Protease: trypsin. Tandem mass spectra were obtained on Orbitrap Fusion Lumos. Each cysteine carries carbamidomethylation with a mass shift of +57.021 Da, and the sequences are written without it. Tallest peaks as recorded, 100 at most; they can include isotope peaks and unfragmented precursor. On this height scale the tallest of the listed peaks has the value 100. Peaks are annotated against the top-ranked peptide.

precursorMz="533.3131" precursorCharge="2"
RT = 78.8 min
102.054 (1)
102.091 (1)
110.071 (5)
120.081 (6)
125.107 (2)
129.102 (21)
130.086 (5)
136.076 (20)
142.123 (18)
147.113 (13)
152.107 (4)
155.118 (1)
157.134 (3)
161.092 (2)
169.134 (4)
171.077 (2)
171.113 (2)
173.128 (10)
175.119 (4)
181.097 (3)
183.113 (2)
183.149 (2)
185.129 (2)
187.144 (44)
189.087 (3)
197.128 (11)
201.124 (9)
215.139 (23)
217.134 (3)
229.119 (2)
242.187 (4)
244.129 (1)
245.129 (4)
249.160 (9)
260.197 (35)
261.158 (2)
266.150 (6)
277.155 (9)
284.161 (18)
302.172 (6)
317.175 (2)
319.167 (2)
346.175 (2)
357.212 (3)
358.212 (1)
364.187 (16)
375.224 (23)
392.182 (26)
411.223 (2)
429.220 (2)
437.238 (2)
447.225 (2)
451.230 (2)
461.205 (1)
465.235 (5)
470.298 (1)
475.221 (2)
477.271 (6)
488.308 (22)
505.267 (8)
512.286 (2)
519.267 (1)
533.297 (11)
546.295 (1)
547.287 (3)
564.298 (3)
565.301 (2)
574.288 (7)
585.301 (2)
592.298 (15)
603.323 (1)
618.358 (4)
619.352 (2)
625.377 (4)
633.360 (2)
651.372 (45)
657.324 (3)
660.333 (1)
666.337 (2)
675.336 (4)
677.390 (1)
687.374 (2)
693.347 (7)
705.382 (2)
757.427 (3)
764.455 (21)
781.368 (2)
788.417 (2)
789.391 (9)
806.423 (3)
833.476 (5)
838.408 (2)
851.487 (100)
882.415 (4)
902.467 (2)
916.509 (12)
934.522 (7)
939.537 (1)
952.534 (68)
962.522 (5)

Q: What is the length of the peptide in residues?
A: 9 amino acid residues.

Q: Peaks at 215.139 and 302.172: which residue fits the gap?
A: The interval measures 87.033 and matches serine (S), residue mass 87.032.

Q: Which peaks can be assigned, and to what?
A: {"129.102": "y1-H2O", "130.086": "y1-NH3", "136.076": "Imm-Y", "147.113": "y1", "161.092": "int(TS-CO)", "171.077": "int(TS-H2O)", "173.128": "int(SL-CO)", "183.113": "int(SL-H2O)", "187.144": "a2", "189.087": "int(TS)", "197.128": "b2-H2O", "201.124": "int(SL)", "215.139": "b2", "229.119": "int(LD)", "242.187": "y2-H2O", "249.160": "int(LY-CO)", "260.197": "y2", "277.155": "int(LY)", "284.161": "b3-H2O", "302.172": "b3", "346.175": "int(SLY-H2O)", "357.212": "y3-H2O", "364.187": "int(SLY)", "375.224": "y3", "392.182": "int(YLD)", "465.235": "int(TSLY)", "470.298": "y4-H2O", "477.271": "int(SLYL)", "488.308": "y4", "505.267": "int(LYLD)", "633.360": "y5-H2O", "651.372": "y5", "764.455": "y6", "788.417": "b7-H2O", "806.423": "b7", "833.476": "y7-H2O", "851.487": "y7", "934.522": "y8-H2O", "952.534": "y8"}

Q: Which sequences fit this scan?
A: ITSLYLDLK (prob. 0.99)